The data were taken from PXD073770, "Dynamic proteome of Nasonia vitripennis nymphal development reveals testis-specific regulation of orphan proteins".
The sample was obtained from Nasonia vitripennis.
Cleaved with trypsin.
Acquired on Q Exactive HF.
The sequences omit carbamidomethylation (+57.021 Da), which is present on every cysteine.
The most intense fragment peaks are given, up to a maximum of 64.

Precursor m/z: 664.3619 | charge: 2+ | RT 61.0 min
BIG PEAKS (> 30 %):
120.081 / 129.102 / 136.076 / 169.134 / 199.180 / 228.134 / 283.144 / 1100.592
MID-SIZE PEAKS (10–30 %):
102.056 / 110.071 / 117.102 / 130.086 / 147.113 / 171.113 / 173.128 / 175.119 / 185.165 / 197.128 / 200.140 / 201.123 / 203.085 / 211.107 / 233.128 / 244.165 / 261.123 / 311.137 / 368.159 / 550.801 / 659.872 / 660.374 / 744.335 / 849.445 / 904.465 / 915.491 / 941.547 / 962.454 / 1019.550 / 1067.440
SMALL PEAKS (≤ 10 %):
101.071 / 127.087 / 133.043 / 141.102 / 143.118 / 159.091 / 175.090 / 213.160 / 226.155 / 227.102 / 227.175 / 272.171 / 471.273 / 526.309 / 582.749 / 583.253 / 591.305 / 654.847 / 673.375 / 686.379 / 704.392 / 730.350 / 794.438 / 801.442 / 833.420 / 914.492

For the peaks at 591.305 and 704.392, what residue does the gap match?
That is a gap of 113.087, so it matches leucine or isoleucine (L/I) (residue mass 113.084).

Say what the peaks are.
175.119: y1+ +R, 591.305: y5+, 704.392: y6+ +L, 904.465: y8+ +AE, 1100.592: y10+ +PV, 550.801: y10++, 228.134: b2+ +VQ, 686.379: y6-H2O+, 211.107: b2-NH3+, 200.140: a2+, 101.071: imm Q, 102.056: imm E

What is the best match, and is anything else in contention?
- VQPVAELSELSR 99%
Likely also present: RQQIFCELLNSDLKPK/3 at m/z 663.69, with 147.113: y1+, 244.165: y2+, 526.309: b4+, 673.375: b5+, 801.442: y7+, 962.454: b7+